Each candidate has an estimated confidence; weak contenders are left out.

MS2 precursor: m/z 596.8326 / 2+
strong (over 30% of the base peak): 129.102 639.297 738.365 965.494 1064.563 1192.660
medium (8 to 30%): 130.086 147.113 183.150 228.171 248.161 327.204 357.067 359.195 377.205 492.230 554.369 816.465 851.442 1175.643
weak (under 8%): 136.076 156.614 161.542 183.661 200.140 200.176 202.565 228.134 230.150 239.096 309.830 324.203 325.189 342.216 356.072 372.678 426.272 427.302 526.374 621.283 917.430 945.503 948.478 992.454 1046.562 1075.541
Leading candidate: KVNLVFDETK
Match probability: 99%
PTMs: none; Formula: C54H89N13O17; Theoretical neutral mass: 1191.6499 Da; Mass error: +0.6 ppm; Explained intensity: 86%; Bond coverage: 9 of 9; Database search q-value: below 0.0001; Measured neutral mass: 1191.651 Da; Residues whose order the peaks leave open: none
Assigned peaks: 965.49 is y8; 1192.66 is parent; 129.10 is y1-H2O; 1064.56 is y9; 639.30 is y5; 738.37 is y6; 248.16 is y2; 851.44 is y7; 492.23 is y4; 147.11 is y1; 327.20 is int. VNL; 816.47 is b7; 377.21 is y3; 359.20 is y3-H2O; 228.17 is b2; 554.37 is b5; 130.09 is y1-NH3; 325.19 is b3-NH3; 526.37 is a5; 342.22 is b3; 228.13 is int. NL; 621.28 is y5-H2O; 948.48 is y8-NH3; 1046.56 is b9; 945.50 is b8; 200.14 is int. NL-CO; 200.18 is a2; 230.15 is y2-H2O; 426.27 is int. VNLV; 324.20 is b3-H2O

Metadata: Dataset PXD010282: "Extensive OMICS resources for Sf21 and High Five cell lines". Species in the dataset: Spodoptera frugiperda and Trichoplusia ni. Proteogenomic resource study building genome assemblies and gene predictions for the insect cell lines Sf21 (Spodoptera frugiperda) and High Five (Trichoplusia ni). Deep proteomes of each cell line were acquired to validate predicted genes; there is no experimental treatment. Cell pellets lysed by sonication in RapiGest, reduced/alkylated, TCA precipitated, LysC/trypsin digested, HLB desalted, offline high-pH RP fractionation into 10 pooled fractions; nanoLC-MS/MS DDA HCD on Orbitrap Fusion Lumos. The sample: strain: High Five; material: cells; extract: tryptic peptides, high pH reversed-phase prefractionated; method: MaxQuant Andromeda peak list, HCD FTMS. Digestion of the proteins employed trypsin. Processing: isotope clusters collapsed and converted to charge 1; other peaks left as measured.